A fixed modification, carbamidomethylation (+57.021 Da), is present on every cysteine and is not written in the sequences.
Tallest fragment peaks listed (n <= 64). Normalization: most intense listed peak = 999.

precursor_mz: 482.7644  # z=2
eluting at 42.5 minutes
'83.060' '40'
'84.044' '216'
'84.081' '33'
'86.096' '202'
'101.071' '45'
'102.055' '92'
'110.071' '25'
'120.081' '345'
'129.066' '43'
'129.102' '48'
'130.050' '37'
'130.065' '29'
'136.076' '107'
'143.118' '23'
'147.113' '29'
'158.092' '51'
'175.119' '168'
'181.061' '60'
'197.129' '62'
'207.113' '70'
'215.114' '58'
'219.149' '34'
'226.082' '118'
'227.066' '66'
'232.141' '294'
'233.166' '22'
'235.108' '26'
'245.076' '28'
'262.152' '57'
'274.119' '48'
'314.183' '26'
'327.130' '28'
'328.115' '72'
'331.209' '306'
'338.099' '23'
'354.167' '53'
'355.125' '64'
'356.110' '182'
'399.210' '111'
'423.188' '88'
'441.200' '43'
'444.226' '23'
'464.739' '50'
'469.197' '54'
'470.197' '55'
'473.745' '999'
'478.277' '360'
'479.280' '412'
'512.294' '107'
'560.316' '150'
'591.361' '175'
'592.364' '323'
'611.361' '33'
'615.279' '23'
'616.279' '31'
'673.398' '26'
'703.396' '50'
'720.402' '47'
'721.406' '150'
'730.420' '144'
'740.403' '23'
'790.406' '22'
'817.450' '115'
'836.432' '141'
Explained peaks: y1 +R 175.119, y2 +S 262.152, y5 +GQI 560.316, y6 +L 673.398, y7 +G 730.420, y8 +S 817.450, b2 +FS 235.108, b8 790.406, y1-NH3 158.092, b3-H2O 274.119, b5-H2O 444.226, a2 207.113, Q-NH3 immonium 84.044, L/I immonium 86.096, Q immonium 101.071, F immonium 120.081
Shortlist:
- FSGLGQISR (high)
Matched intensity: 24%; Protein match: Uncharacterized protein (KIW84_076883, A0A9D4VZG8); Species: Pisum sativum; Precursor neutral mass: 963.514 Da

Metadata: The sample analysed here came from Lathyrus oleraceus. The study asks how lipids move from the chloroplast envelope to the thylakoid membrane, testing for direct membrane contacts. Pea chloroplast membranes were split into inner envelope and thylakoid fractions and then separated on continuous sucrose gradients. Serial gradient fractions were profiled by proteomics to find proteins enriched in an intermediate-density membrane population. Recorded for this sample: material: chloroplast membrane fraction; extract: sucrose gradient membrane fraction, in-gel tryptic digest. Enzyme: trypsin. The instrument in this experiment was Orbitrap Eclipse.